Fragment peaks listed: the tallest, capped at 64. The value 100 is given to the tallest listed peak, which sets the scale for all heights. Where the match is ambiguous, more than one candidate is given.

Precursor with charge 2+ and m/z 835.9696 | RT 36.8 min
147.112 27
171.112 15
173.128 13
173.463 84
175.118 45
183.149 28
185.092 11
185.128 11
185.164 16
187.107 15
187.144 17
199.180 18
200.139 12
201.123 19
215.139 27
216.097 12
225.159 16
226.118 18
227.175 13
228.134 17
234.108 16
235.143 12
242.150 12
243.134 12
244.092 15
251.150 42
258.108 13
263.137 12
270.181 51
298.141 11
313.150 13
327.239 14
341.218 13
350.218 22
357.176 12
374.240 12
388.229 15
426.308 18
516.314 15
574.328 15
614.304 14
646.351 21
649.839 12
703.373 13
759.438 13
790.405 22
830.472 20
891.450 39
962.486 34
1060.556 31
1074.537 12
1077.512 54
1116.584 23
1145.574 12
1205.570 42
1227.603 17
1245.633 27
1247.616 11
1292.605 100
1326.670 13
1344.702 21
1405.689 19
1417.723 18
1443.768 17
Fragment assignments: 147.112 y1; 1245.633 y13; 1116.584 y12; 1344.702 y14; 426.308 b4; 1443.768 y15; 516.314 y6; 327.239 b3; 374.240 y4
Hits:
#1 KVVVETADAEIAAAGVK (probable, 90%)
Elemental formula: C73H127N19O25; Share of listed intensity explained: 13%; Bond coverage: 7 of 16; Neutral mass: 1669.925 Da; Order not shown by the fragments: K1-V2, T6-I11, A14-V16

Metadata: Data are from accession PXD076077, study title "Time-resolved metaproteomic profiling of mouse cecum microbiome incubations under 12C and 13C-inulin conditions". Proteolysis: trypsin. The instrument was Orbitrap Fusion, and the fragmentation method was HCD.